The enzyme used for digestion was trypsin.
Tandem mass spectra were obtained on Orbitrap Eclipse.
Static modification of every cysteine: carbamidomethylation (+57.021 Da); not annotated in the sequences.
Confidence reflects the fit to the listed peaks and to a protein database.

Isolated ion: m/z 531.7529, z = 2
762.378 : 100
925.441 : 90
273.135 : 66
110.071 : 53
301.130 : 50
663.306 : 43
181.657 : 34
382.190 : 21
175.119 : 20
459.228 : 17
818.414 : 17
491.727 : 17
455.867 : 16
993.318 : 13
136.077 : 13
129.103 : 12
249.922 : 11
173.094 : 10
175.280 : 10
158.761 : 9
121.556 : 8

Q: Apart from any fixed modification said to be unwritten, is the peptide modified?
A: No, nothing to report.

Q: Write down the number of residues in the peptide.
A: Its length is 9 residues.

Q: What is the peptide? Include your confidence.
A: HYVSAQSDR (prob. 99%)

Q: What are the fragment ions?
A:
ion	m/z
immonium H	110.071
immonium Y	136.077
y1+	175.119
a2+	273.135
b2+	301.130
b3-H2O+	382.190
y6+	663.306
y7+	762.378
y8+	925.441

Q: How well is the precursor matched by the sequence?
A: The theoretical value, m/z 531.7518, yields a relative error of +2.1 ppm.